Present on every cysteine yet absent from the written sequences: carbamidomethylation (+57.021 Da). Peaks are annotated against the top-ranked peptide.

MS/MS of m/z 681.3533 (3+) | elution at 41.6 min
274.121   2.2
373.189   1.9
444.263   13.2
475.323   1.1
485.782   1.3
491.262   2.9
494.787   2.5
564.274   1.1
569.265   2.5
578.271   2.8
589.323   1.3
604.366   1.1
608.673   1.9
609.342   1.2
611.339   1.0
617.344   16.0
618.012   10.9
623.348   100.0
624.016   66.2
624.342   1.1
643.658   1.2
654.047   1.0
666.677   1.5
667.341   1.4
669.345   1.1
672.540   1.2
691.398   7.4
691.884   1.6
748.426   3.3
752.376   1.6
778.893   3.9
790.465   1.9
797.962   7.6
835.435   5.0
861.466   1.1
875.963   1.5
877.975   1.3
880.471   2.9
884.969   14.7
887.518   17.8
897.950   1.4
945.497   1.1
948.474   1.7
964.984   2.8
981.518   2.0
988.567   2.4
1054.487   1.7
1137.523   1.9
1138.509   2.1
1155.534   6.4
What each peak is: none made
Best hit: unidentified

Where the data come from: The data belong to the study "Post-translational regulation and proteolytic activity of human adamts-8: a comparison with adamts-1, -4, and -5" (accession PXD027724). Material from Homo sapiens was analysed. Proteolytic enzyme: trypsin. Fragment spectra were generated by CID and measured on Orbitrap Fusion Lumos.